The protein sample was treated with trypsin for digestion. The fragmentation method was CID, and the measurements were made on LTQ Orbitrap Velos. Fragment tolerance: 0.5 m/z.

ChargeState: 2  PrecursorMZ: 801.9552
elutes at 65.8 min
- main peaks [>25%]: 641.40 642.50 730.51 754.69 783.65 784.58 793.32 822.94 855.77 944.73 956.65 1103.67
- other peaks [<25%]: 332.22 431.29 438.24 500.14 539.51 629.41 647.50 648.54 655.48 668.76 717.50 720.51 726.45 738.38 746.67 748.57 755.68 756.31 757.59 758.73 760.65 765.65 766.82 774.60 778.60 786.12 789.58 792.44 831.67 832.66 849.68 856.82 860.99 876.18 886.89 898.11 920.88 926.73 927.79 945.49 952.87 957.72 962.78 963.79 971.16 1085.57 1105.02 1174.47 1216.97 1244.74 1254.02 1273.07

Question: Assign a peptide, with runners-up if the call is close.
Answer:
1. AVSELFTTLPIVQGK 99%

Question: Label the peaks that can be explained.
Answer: 641.40: y6+, 956.65: y9+, 754.69: y7+, 855.77: y8+, 793.32: parent-H2O++, 1103.67: y10+, 944.73: b9-H2O+, 642.50: y6+ 13C, 730.51: b7-H2O+, 957.72: y9+ 13C, 962.78: b9+, 755.68: y7+ 13C, 748.57: b7+, 849.68: b8+, 629.41: b6-H2O+, 332.22: y3+, 1254.02: b12-H2O+, 856.82: y8+ 13C, 831.67: b8-H2O+, 431.29: y4+, 963.79: b9+ 13C, 647.50: b6+, 1216.97: y11+, 757.59: y14-H2O++, 832.66: b8-H2O+ 13C

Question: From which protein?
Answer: Ribonuclease P protein subunit p30 (RPP30, P78346), residues 53 to 67.